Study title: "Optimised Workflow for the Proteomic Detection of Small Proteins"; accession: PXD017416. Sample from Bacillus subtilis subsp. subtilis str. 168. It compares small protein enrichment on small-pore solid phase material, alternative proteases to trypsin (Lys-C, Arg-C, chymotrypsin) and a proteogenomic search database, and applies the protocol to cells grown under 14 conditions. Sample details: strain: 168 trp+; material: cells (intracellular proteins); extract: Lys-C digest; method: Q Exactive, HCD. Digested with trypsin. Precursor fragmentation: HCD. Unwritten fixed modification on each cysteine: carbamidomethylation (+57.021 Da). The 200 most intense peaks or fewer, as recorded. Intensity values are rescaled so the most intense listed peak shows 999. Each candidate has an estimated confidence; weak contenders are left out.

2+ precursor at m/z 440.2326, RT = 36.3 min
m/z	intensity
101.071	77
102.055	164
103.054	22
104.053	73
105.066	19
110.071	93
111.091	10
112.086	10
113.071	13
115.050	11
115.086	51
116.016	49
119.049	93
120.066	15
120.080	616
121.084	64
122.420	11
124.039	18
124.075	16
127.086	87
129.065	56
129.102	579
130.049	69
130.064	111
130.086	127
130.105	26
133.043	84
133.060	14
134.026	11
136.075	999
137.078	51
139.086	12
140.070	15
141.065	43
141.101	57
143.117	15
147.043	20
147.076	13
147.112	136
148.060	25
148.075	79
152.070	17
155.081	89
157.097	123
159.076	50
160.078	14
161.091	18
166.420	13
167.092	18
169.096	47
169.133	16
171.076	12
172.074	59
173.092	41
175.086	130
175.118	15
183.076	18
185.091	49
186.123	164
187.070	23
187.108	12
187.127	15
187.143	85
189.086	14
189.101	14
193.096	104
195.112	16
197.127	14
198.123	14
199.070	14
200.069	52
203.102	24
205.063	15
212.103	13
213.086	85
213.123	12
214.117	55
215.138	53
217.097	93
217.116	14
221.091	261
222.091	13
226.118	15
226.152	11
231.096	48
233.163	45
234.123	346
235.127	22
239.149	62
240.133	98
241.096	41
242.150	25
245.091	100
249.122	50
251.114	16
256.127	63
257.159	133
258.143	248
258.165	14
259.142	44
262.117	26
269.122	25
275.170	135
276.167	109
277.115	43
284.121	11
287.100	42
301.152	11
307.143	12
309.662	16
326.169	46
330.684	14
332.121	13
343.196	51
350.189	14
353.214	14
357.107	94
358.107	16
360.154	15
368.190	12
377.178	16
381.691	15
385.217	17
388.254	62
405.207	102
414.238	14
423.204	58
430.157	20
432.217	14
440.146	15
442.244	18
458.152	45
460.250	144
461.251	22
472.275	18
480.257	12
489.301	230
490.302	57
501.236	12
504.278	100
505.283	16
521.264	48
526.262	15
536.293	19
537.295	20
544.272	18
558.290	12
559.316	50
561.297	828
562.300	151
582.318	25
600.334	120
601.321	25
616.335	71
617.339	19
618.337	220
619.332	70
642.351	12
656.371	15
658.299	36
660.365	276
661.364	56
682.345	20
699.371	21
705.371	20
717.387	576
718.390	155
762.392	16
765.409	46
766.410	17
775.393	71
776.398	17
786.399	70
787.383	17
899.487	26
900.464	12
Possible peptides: {"NFETIQK": "secure"}
Mods: none
Formula: C39H62N10O13
Monoisotopic mass: 878.4498 Da
Error: +1.0 ppm
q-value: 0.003
Protein: Small ribosomal subunit protein uS2 (rpsB, P21464)
Residues: 103-109
Organism: Bacillus subtilis
Measured neutral mass: 878.451 Da
Cleavage: one end was not made by the enzyme
Order not shown by the fragments: none
Marked peaks: immonium Q (101.071) | immonium E (102.055) | immonium F (120.080) | immonium F isotope (121.084) | y1-18 (129.102) | y1-17 (130.086) | y1 (147.112) | a2 (234.123) | a2 isotope (235.127) | b2-17 (245.091) | y2-18 (257.159) | y2-17 (258.143) | y2-18 isotope (258.165) | b2 (262.117) | y2 (275.170) | internal-TIQ (343.196) | y3 (388.254) | y4-17 (472.275) | y4 (489.301) | y4 isotope (490.302) | y5-18 (600.334) | y5-17 (601.321) | y5 (618.337) | y6 (765.409) | y6 isotope (766.410)